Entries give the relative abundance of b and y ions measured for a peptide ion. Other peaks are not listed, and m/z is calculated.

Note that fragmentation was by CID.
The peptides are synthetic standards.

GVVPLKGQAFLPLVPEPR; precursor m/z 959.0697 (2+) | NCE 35
272.172	3	y2
353.218	1	b4
401.214	1	y3
466.302	1	b5
498.267	24	y4
499.295	3	b10++
534.316	1	y9++
594.397	1	b6
597.336	6	y5
604.364	1	b12++
651.419	2	b7
660.906	1	b13++
662.375	1	y12++
710.420	1	y6
710.440	1	b14++
726.422	11	y13++
779.477	4	b8
782.964	1	y14++
807.472	57	y7
823.487	4	b16++
831.490	100	y15++
850.515	4	b9
872.014	1	b17++
881.025	11	y16++
920.556	14	y8
930.559	1	y17++
997.583	3	b10
1067.625	17	y9
1110.667	16	b11
1138.662	14	y10
1207.720	1	b12
1266.720	7	y11
1320.804	4	b13
1323.742	52	y12
1419.872	23	b14
1451.837	5	y13
1516.925	1	b15
1564.921	1	y14
1645.968	6	b16
1661.974	7	y15
1743.020	1	b17
1761.042	1	y16

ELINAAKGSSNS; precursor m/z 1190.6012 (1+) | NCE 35
356.218	1	b3
394.157	1	y4
451.178	2	y5
470.261	2	b4
541.298	21	b5
579.273	100	y6
612.335	55	b6
650.310	62	y7
721.348	30	y8
740.430	13	b7
797.452	56	b8
835.390	71	y9
884.484	52	b9
948.474	33	y10
971.516	26	b10
1061.559	22	y11
1085.559	95	b11

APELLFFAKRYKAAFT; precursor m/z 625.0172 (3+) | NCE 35
267.134	2	y2
269.155	1	y5++
298.140	5	b3
338.171	2	y3
409.208	2	y4
411.224	4	b4
509.292	5	b9++
524.308	4	b5
528.303	7	y9++
537.303	24	y5
587.343	8	b10++
601.838	100	y10++
671.376	3	b6
675.372	26	y11++
700.366	4	y6
731.914	15	y12++
768.440	3	b13++
788.456	33	y13++
818.445	2	b7
852.977	42	y14++
856.468	3	y7
877.493	21	b15++
889.482	2	b8
901.504	7	y15++
984.562	1	y8
1017.577	4	b9
1055.600	1	y9
1349.736	1	y11

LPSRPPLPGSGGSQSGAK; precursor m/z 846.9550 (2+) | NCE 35
275.171	3	y3
298.176	1	b3
362.203	9	y4
418.199	2	y10++
454.277	30	b4
458.274	1	b9++
490.262	3	y5
523.267	2	y12++
530.301	2	b11++
551.330	3	b5
577.294	4	y6
602.328	5	b13++
620.320	10	y14++
634.315	7	y7
648.383	10	b6
666.357	5	b14++
691.337	13	y8
698.371	22	y15++
709.873	5	b15++
738.384	10	b16++
741.887	36	y16++
761.467	100	b7
773.902	32	b17++
778.369	5	y9
790.413	35	y17++
835.390	4	y10
858.520	3	b8
915.541	12	b9
932.443	95	y11
1002.573	8	b10
1045.527	2	y12
1059.595	6	b11
1116.616	5	b12
1142.580	3	y13
1203.648	6	b13
1239.633	53	y14
1331.707	13	b14
1395.734	2	y15
1418.739	7	b15
1475.760	5	b16
1482.766	5	y16
1546.797	8	b17

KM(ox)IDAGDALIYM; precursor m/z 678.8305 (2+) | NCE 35
276.138	1	b2
313.122	58	y2
374.171	1	b7++
389.222	2	b3
409.689	1	b8++
426.206	6	y3
466.231	10	b9++
504.249	3	b4
522.773	30	b10++
539.290	3	y4
575.286	3	b5
604.305	62	b11++
610.327	1	y5
632.307	1	b6
725.354	1	y6
747.334	2	b7
782.375	1	y7
818.371	6	b8
853.412	1	y8
931.455	26	b9
968.439	2	y9
1044.539	100	b10
1081.523	1	y10
1207.603	3	b11
1228.559	1	y11

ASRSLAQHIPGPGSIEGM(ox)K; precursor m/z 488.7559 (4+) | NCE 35
147.113	1	y1
158.092	1	b3++
159.076	1	b2
176.088	1	y3++
240.610	1	y4++
258.150	1	b5++
284.488	1	b8+++
293.669	1	b6++
294.148	1	y2
297.152	5	y5++
315.178	1	b3
340.668	4	y6++
351.170	16	y3
354.533	1	b10+++
357.698	1	b7++
369.179	1	y7++
373.540	1	b11+++
402.210	1	b4
405.891	1	b12+++
413.545	1	y12+++
417.705	2	y8++
424.898	7	b13+++
426.228	5	b8++
446.216	1	y9++
453.909	10	b14+++
456.231	1	y13+++
479.910	100	y14+++
480.212	100	y4
482.770	9	b9++
491.604	1	b15+++
515.294	1	b5
517.605	1	y15+++
531.296	1	b10++
534.618	14	b16+++
551.284	1	y11++
553.625	1	b17+++
559.807	25	b11++
586.331	1	b6
593.296	5	y5
598.649	1	y17+++
602.637	2	b18+++
608.333	1	b12++
619.814	1	y12++
627.660	1	y18+++
636.844	12	b13++
680.328	33	y6
680.360	33	b14++
714.389	1	b7
719.361	4	y14++
736.902	8	b15++
737.350	8	y7
775.903	1	y15++
801.423	1	b16++
819.419	1	y16++
829.934	1	b17++
834.403	1	y8
851.448	1	b8
903.452	1	b18++
964.532	1	b9
988.477	1	y10
1118.607	1	b11

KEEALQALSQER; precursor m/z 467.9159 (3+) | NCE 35
175.119	3	y1
258.145	1	b2
260.130	9	y4++
286.158	2	b5++
304.162	7	y2
316.672	15	y5++
350.187	30	b6++
352.190	11	y6++
385.706	51	b7++
387.187	2	b3
416.220	8	y7++
432.220	22	y3
442.248	100	b8++
458.225	25	b4
485.764	22	b9++
508.280	1	y9++
519.252	99	y4
549.793	9	b10++
571.309	20	b5
614.314	12	b11++
632.336	22	y5
637.323	2	y11++
699.367	13	b6
703.373	21	y6
770.404	28	b7
831.432	1	y7
883.488	5	b8
970.520	1	b9